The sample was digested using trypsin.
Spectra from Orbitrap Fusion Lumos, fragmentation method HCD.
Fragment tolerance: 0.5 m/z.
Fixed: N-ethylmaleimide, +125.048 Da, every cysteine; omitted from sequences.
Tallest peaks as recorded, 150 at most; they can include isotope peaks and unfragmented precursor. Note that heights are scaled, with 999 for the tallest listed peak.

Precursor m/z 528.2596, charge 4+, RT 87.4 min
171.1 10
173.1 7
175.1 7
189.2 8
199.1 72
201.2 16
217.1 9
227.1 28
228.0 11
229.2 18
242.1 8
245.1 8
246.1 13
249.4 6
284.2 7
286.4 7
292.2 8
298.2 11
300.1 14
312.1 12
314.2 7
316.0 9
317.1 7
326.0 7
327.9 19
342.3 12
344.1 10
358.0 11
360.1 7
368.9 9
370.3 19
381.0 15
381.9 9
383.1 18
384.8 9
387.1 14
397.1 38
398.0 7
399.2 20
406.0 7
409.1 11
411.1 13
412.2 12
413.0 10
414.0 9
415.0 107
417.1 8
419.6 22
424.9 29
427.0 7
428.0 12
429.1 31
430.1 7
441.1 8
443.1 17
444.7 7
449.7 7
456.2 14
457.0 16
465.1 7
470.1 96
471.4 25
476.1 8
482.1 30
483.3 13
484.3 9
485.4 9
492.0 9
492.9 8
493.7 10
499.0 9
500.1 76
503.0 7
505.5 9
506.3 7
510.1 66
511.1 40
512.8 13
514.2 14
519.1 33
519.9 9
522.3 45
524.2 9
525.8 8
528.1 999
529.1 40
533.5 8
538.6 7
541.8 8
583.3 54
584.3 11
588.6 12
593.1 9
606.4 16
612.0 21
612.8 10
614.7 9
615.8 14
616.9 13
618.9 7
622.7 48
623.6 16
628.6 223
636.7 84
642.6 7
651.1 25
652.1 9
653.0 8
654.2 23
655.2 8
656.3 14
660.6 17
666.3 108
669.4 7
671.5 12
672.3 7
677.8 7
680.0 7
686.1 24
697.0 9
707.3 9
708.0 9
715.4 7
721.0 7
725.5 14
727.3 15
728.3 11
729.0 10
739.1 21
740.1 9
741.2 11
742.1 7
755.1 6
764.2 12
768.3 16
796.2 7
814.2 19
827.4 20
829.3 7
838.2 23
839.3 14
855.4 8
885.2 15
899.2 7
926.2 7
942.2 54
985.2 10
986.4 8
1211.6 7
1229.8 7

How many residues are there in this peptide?
18 residues in total.

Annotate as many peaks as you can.
175.1 = y1; 199.1 = a2; 227.1 = b2; 312.1 = y2; 327.9 = y6++; 370.3 = b6++; 383.1 = y3; 424.9 = y11+++; 470.1 = y4; 471.4 = b4; 583.3 = y5; 584.3 = y5 M+1; 628.6 = y16+++; 636.7 = y11++; 654.2 = y6; 655.2 = y6 M+1; 666.3 = y17+++; 686.1 = y12++; 739.1 = b6; 740.1 = b6 M+1; 768.3 = y7; 838.2 = b7; 839.3 = b7 M+1; 942.2 = y16++; 1211.6 = b10

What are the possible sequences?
{"LLDEMHVPFEMNALSAHR": 0.99}

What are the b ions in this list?
b2, b4, b6, b7 and b10.

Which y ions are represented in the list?
y1, y2, y3, y4, y5, y6, y7, y11, y12, y16 and y17.

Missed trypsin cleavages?
No missed sites.